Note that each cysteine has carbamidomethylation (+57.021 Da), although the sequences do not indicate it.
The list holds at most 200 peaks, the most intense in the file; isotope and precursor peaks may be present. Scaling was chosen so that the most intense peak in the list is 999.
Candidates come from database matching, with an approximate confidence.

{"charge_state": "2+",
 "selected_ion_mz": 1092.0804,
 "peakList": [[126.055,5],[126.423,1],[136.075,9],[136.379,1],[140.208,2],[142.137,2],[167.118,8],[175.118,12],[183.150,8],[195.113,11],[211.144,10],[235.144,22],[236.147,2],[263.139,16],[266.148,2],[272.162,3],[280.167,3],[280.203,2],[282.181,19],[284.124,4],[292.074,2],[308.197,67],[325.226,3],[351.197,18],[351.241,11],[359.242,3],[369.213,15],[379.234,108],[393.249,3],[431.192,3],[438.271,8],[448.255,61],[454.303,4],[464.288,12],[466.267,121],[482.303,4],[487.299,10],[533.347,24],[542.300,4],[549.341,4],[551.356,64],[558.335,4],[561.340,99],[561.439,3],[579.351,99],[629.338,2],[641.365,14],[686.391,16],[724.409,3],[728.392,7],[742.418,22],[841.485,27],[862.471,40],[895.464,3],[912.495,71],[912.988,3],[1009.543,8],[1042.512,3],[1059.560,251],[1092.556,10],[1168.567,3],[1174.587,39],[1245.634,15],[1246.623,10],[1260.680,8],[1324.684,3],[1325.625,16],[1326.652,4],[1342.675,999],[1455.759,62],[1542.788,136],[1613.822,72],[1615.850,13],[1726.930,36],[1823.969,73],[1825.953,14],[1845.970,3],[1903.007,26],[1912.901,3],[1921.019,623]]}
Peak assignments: Imm-Y at 136.075, internal-PP-CO at 167.118, y1 at 175.118, internal-PL-CO at 183.150, internal-PP at 195.113, internal-PL at 211.144, a2 at 235.144, a2+i at 236.147, b2 at 263.139, internal-LAS at 272.162, internal-PLA at 282.181, internal-PAD at 284.124, internal-PPL at 308.197, y3 at 359.242, internal-PLAS at 369.213, internal-PPLA at 379.234, internal-PADF at 431.192, internal-PPLAS at 466.267, y5 at 487.299, y6 at 558.335, internal-PPLASI at 579.351, b6 at 641.365, y7 at 686.391, b7 at 728.392, b8 at 841.485, y9-NH3 at 895.464, y9 at 912.495, y10 at 1059.560, y11 at 1174.587, y12 at 1245.634, y13 at 1342.675, y14 at 1455.759, y15 at 1542.788, y16 at 1613.822, y17 at 1726.930, y18 at 1823.969, y19-H2O at 1903.007, y19 at 1921.019
First choice: YVPPLASIPADFPEQAGALAR (0.99)
Modifications: none
Elemental formula: C101H155N25O29
Monoisotopic mass: 2182.1423 Da
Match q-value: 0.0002
From protein: RalA-binding protein 1 isoform X1 (LOC113499180, A0A7E5W403)
Neutral mass: 2182.146 Da
Order not shown by the fragments: Y1-V2, P13-E14, G17-A18, L19-A20

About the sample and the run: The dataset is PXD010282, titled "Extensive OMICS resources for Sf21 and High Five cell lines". The study's record names Spodoptera frugiperda and Trichoplusia ni. Recorded for this sample: strain: High Five; material: cells; extract: tryptic peptides, high pH reversed-phase prefractionated; method: MaxQuant Andromeda peak list, HCD FTMS. Protein cleavage by trypsin. Fragment m/z values are singly charged equivalents where a charge could be assigned, and as recorded otherwise.